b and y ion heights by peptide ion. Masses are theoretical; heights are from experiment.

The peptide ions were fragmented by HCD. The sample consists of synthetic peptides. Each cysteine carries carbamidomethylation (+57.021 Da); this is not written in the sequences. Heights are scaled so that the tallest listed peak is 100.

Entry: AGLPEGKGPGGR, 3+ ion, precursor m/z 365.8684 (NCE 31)
129.066	8	b2
175.119	9	y1
193.611	7	y4 2+
222.122	2	y5 2+
232.140	3	y2
242.150	6	b3
286.169	4	y6 2+
289.162	12	y3
314.680	22	y7 2+
379.201	24	y8 2+
386.215	31	y4
427.728	100	y9 2+
443.236	91	y5
484.270	1	y10 2+
512.780	3	y11 2+
571.331	12	y6
628.353	96	y7
757.395	41	y8
854.448	8	y9

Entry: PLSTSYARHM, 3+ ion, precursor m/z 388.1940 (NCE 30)
150.058	25	y1
211.144	36	b2
257.631	3	y4 2+
287.117	23	y2
298.176	11	b3
339.163	16	y5 2+
382.679	35	y6 2+
433.203	39	y7 2+
438.732	4	b8 2+
443.218	26	y3
476.719	51	y8 2+
486.256	7	b5
514.255	93	y4
533.261	12	y9 2+
677.319	64	y5
764.351	100	y6
865.398	35	y7
952.431	29	y8

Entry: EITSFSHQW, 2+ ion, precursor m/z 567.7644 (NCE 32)
205.097	36	y1
243.134	34	b2
333.156	24	y2
344.182	4	b3
431.214	8	b4
446.701	6	y7 2+
470.215	46	y3
557.247	51	y4
578.282	6	b5
704.315	56	y5
791.347	65	y6
892.395	100	y7

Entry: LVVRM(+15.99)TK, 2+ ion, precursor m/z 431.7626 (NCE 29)
147.113	65	y1
213.160	53	b2
248.160	10	y2
325.686	17	y5 2+
375.221	40	y6 2+
468.329	8	b4
551.297	18	y4
615.365	4	b5
650.365	100	y5
716.412	11	b6
749.434	34	y6

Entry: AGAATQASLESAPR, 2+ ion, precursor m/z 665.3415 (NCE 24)
129.066	4	b2
175.119	2	y1
200.103	41	b3
271.140	43	b4
272.172	49	y2
343.209	26	y3
372.188	34	b5
430.241	38	y4
479.751	6	y9 2+
500.246	29	b6
530.275	21	y10 2+
559.283	44	y5
565.794	11	y11 2+
571.283	30	b7
601.312	7	y12 2+
629.823	5	y13 2+
658.315	9	b8
672.367	30	y6
759.400	95	y7
771.400	6	b9
830.437	100	y8
900.442	7	b10
958.495	59	y9
987.474	5	b11
1058.511	5	b12
1059.543	52	y10
1130.580	6	y11

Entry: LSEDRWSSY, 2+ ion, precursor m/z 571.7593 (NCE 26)
182.081	45	y1
201.123	30	b2
269.113	37	y2
356.145	4	y3
481.222	5	b8 2+
601.294	9	b5
698.326	6	y5
787.373	15	b6
813.353	22	y6
874.405	37	b7
942.395	80	y7
961.437	42	b8
1029.427	100	y8

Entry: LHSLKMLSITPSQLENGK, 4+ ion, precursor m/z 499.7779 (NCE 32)
147.113	44	y1
204.134	26	y2
251.150	77	b2
280.656	7	y5 2+
318.177	46	y3
338.182	13	b3
436.727	5	y8 2+
447.220	59	y4
451.266	8	b4
455.763	16	b8 2+
512.305	8	b9 2+
560.304	100	y5
562.828	33	b10 2+
688.362	29	y6
775.394	20	y7
872.447	7	y8
873.477	5	y16 2+
910.518	5	b8
1124.650	7	b10

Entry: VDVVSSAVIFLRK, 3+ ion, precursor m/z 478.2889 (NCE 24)
147.113	2	y1
215.103	42	b2
282.187	2	y4 2+
303.214	2	y2
314.171	15	b3
388.263	2	y6 2+
413.239	2	b4
416.298	3	y3
423.782	2	y7 2+
467.298	7	y8 2+
510.814	52	y9 2+
560.348	70	y10 2+
563.366	13	y4
609.882	100	y11 2+
667.396	98	y12 2+
676.450	17	y5
775.519	9	y6
846.556	4	y7
933.588	5	y8
1020.620	18	y9
1119.688	3	y10

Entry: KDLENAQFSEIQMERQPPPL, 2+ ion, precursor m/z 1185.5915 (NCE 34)
229.155	52	y2
244.129	31	b2
326.207	100	y3
357.213	14	b3
423.260	68	y4
486.256	17	b4
600.299	8	b5
671.336	8	b6
707.420	17	y6
786.398	4	y13 2+
799.394	5	b7
836.462	7	y7
967.503	10	y8
1095.562	12	y9
1121.544	3	y19 2+

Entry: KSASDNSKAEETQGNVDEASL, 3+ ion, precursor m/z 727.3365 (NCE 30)
132.102	40	y1
216.134	6	b2
219.134	100	y2
287.171	4	b3
290.171	7	y3
445.222	5	b9 2+
489.230	6	b5
574.265	12	b11 2+
603.273	6	b6
624.789	8	b12 2+
688.818	19	b13 2+
690.305	8	b7
717.329	10	b14 2+
774.350	39	b15 2+
818.400	7	b8
823.884	26	b16 2+
881.398	70	b17 2+
889.437	6	b9
932.432	9	y9
945.919	36	b18 2+
981.438	22	b19 2+
1024.954	6	b20 2+

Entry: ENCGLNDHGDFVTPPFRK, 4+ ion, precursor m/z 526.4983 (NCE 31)
147.113	2	y1
244.093	5	b2
274.171	6	y4 2+
322.698	70	y5 2+
373.221	9	y6 2+
404.123	2	b3
450.282	5	y3
510.588	2	y13 3+
547.335	66	y4
630.241	3	b11 2+
644.388	100	y5
650.844	2	y11 2+
745.436	21	y6
1259.475	1	b11

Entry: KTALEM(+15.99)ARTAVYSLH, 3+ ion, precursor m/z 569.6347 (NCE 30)
156.077	100	y1
230.150	4	b2
269.161	9	y2
356.193	7	y3
414.271	1	b4
509.277	1	y9 2+
519.256	7	y4
545.290	3	b10 2+
582.795	3	y10 2+
594.824	5	b11 2+
618.325	2	y5
647.316	8	y11 2+
676.356	6	b12 2+
689.362	1	y6
703.858	9	y12 2+
719.872	16	b13 2+
739.377	34	y13 2+
776.414	9	b14 2+
789.901	52	y14 2+
790.409	36	y7

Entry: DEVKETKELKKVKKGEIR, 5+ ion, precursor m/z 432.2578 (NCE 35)
175.119	48	y1
245.077	78	b2
277.180	4	y7 3+
288.203	100	y2
301.685	31	y5 2+
319.878	18	y8 3+
344.145	5	b3
362.577	8	y9 3+
365.732	39	y6 2+
400.271	44	y10 3+
415.266	41	y7 2+
417.246	12	y3
443.286	13	y11 3+
474.267	89	y4
479.314	97	y8 2+
480.238	4	b8 2+
485.984	20	y12 3+
519.666	22	y13 3+
543.361	23	y9 2+
562.681	23	y14 3+
599.903	15	y10 2+
601.283	6	b5
602.362	41	y5
605.379	31	y15 3+
638.402	3	y16 3+
664.425	18	y11 2+
728.472	7	y12 2+
730.457	18	y6
778.996	5	y13 2+
829.525	12	y7
843.517	5	y14 2+
957.620	4	y8